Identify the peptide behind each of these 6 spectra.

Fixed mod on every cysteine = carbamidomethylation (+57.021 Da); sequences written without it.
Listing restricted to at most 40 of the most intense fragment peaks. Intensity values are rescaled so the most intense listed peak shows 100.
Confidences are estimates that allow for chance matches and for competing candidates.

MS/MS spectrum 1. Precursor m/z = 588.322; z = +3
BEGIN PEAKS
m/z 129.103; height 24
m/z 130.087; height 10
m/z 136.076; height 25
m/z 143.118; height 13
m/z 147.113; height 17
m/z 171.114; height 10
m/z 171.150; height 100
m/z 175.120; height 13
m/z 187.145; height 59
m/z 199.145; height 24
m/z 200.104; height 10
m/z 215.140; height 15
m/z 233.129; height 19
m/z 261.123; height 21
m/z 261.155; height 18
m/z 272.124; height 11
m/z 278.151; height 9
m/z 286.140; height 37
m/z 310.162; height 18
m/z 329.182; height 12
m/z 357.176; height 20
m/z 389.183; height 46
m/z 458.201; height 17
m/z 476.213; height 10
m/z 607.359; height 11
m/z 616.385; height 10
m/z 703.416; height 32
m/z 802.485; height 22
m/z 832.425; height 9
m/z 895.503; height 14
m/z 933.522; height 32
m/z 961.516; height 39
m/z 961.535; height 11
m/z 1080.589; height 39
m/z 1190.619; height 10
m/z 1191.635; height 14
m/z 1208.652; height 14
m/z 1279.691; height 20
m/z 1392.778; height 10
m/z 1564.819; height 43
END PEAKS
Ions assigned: 129.103 y1-H2O; 130.087 y1-NH3; 147.113 y1; 171.150 a2; 199.145 b2; 200.104 AQ internal; 261.155 y2; 272.124 VGD internal; 286.140 GDL internal; 357.176 GDLA internal; 616.385 y5; 703.416 y6; 802.485 y7; 933.522 y8; 1080.589 y9; 1191.635 y10-NH3; 1208.652 y10; 1279.691 y11; 1392.778 y12; 1564.819 y14
Potential peptides:
1) VVGDLAQFMVSNKLNK: 0.99

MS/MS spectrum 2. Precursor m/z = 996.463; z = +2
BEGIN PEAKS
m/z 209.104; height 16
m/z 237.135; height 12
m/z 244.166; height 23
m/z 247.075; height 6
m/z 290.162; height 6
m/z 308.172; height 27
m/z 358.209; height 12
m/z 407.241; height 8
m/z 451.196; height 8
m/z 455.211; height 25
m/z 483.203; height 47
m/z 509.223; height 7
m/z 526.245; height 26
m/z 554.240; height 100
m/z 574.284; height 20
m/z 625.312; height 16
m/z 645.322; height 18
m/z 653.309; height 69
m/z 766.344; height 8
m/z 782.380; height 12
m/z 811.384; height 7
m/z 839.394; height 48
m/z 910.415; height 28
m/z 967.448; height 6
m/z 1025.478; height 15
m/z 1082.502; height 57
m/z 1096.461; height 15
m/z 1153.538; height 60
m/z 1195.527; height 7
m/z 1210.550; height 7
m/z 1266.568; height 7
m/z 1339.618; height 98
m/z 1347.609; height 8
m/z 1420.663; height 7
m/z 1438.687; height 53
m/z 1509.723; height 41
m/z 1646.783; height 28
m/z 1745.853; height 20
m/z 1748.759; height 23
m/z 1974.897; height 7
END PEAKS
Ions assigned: 209.104 HA internal; 237.135 VH internal; 244.166 y2; 247.075 b2; 308.172 VHA internal; 358.209 y3; 407.241 VHAV internal; 455.211 a4; 483.203 b4; 526.245 a5; 554.240 b5; 574.284 y5; 625.312 a6; 645.322 y6; 653.309 b6; 782.380 y7; 839.394 b7; 967.448 b9; 1025.478 y9; 1082.502 y10; 1210.550 b11; 1339.618 y12; 1347.609 b12; 1438.687 y13; 1509.723 y14; 1646.783 y15; 1745.853 y16; 1748.759 b16
Potential peptides:
1) MDVHAVWAGWGHASENPK: 0.99

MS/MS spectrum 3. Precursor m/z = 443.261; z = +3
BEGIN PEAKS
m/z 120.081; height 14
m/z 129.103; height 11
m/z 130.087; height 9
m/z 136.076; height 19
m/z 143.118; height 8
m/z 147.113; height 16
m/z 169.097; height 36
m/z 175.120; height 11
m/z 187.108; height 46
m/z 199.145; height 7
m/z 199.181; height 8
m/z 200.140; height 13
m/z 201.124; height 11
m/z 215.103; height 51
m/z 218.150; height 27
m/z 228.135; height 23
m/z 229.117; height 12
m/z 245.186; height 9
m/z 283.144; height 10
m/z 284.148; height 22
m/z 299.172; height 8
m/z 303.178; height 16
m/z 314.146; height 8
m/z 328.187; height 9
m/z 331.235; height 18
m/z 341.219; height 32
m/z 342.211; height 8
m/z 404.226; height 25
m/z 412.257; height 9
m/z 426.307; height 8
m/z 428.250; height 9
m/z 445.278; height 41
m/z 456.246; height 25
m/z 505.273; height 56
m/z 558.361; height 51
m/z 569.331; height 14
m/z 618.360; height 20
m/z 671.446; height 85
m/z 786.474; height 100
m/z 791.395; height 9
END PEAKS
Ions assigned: 175.120 y1; 303.178 y3; 404.226 y4; 505.273 y5; 618.360 y6
Potential peptides:
1) VNQAIALLTTGAR: 0.90

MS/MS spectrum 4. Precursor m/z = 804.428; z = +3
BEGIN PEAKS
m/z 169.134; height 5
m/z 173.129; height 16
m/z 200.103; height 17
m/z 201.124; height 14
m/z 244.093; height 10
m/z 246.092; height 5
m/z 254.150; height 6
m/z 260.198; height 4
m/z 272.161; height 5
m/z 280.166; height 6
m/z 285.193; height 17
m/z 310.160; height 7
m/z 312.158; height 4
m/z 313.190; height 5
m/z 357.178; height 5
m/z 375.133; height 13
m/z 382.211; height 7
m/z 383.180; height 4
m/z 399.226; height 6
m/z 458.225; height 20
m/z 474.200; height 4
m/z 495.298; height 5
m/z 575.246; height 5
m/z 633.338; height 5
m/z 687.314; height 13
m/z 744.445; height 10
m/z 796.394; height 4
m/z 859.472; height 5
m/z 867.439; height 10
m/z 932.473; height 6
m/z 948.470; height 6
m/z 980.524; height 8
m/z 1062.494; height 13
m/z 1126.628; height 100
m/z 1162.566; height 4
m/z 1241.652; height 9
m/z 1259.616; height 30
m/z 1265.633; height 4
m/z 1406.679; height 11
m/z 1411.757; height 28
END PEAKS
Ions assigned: 173.129 TV-CO internal; 200.103 b3; 201.124 TV internal; 244.093 NE internal; 246.092 MN internal; 254.150 GIT-H2O internal; 260.198 y2; 272.161 GIT internal; 285.193 a4; 313.190 b4; 357.178 NEI internal; 375.133 MNE internal; 399.226 IGLD internal; 474.200 VMNE internal; 495.298 b6-H2O; 633.338 PGIDHL internal; 744.445 y6; 859.472 y7; 1126.628 y10; 1241.652 y11; 1411.757 y13
Potential peptides:
1) AAGITVMNEIGLDPGIDHLYAIK: 0.90

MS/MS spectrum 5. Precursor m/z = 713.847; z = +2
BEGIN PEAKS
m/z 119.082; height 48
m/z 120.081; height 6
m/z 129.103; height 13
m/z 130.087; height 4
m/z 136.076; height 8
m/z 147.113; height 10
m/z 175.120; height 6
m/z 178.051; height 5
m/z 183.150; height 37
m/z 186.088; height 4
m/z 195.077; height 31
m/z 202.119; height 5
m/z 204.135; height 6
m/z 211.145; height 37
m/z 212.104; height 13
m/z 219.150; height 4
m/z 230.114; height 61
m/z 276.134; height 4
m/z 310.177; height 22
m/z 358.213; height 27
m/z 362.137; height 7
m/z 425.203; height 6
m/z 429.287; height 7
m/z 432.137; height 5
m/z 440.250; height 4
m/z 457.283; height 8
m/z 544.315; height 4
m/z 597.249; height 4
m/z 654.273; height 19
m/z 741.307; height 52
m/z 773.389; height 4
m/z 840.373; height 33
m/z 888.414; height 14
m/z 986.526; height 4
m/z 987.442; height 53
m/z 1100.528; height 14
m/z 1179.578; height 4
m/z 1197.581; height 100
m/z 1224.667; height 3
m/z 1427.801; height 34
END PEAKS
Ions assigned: 120.081 imm. F; 129.103 y1-H2O; 130.087 y1-NH3; 136.076 imm. Y; 147.113 y1; 183.150 PL-CO internal; 202.119 a2; 211.145 PL internal; 212.104 b2-H2O; 230.114 b2; 310.177 y2; 358.213 PLF internal; 425.203 y3; 440.250 b4; 457.283 PLFV internal; 544.315 PLFVS internal; 597.249 y5; 654.273 y6; 741.307 y7; 840.373 y8; 987.442 y9; 1100.528 y10; 1179.578 y11-H2O; 1197.581 y11
Potential peptides:
1) TQPLFVSGGDDYK: 0.99

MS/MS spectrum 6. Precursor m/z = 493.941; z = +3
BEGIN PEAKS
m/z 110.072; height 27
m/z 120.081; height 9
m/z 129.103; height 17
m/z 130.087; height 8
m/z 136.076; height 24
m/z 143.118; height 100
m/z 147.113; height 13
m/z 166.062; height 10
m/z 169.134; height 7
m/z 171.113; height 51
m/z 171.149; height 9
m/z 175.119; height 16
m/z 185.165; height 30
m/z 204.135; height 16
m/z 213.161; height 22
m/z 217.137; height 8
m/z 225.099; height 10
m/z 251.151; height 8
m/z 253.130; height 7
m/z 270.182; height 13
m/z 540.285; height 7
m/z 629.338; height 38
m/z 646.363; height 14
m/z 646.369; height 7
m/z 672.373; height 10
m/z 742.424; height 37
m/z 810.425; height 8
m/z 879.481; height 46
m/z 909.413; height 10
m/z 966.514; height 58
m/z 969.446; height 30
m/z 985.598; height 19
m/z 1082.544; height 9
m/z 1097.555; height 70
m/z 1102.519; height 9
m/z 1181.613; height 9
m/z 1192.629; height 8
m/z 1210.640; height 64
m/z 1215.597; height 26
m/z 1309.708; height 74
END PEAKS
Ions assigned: 110.072 imm. H; 129.103 y1-H2O; 130.087 y1-NH3; 143.118 a2; 147.113 y1; 171.113 b2; 185.165 VL-CO internal; 204.135 y2; 213.161 VL internal; 225.099 SH internal; 251.151 HL internal; 270.182 b3; 629.338 y6; 742.424 y7; 879.481 y8; 966.514 y9; 1097.555 y10; 1192.629 y11-H2O; 1210.640 y11; 1309.708 y12
Potential peptides:
1) AVVLMSHLGRPDGK: 0.99

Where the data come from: The material is from Sordaria macrospora. Digestion protease: trypsin. Source instrument: Q Exactive HF. Processing: isotope clusters collapsed and converted to charge 1; other peaks left as measured.